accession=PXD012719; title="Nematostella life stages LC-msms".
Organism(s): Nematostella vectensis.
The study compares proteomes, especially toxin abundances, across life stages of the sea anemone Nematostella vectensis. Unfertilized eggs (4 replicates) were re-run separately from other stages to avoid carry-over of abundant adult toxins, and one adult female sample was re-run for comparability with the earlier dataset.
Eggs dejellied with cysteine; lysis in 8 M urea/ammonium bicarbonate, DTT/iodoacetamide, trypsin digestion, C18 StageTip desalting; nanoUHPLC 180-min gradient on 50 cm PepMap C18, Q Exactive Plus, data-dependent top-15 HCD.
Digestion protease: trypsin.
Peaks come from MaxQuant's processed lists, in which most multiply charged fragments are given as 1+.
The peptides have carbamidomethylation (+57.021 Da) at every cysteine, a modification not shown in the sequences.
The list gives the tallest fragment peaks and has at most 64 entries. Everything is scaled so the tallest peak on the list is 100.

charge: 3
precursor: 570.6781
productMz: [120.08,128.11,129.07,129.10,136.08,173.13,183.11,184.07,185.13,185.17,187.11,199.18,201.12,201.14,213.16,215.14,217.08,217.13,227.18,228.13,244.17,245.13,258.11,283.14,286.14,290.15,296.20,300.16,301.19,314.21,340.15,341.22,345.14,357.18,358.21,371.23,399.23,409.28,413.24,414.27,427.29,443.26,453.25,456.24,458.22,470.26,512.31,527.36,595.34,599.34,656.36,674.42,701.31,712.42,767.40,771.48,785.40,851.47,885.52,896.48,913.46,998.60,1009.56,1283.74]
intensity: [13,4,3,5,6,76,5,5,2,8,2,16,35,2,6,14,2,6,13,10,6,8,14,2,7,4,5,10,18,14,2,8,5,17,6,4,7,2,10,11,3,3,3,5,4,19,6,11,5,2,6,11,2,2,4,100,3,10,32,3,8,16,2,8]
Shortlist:
1. SILLADVLNPFLLGPK - very high, 99%
Formula: C82H136N18O21; Calculated mass: 1709.0127 Da; Mass error: -0.2 ppm; Intensity explained: 74%; Cleavages seen: 11 of 15; Protein's organism: Nematostella vectensis; Observed mass: 1709.012 Da; Order not fixed by the main ion series: S1-I2, A5-V7, P15-K16
What each peak is:
immonium F: 120.08
y1-H2O: 129.10
a2: 173.13
b2-H2O: 183.11
int(LA): 185.13
int(VL-CO): 185.17
int(IL-CO): 199.18
b2: 201.12
int(VL): 213.16
int(PF-CO): 217.13
int(IL): 227.18
int(LN): 228.13
y2: 244.17
int(PF): 245.13
int(ADV): 286.14
b3-H2O: 296.20
int(LAD): 300.16
y3: 301.19
b3: 314.21
int(PFL): 358.21
int(LADV): 399.23
b4-H2O: 409.28
int(LLAD): 413.24
y4: 414.27
b4: 427.29
y8 2+: 443.26
y5: 527.36
b6-H2O: 595.34
y6: 674.42
b7: 712.42
y7: 771.48
y8: 885.52
y9: 998.60
y12: 1283.74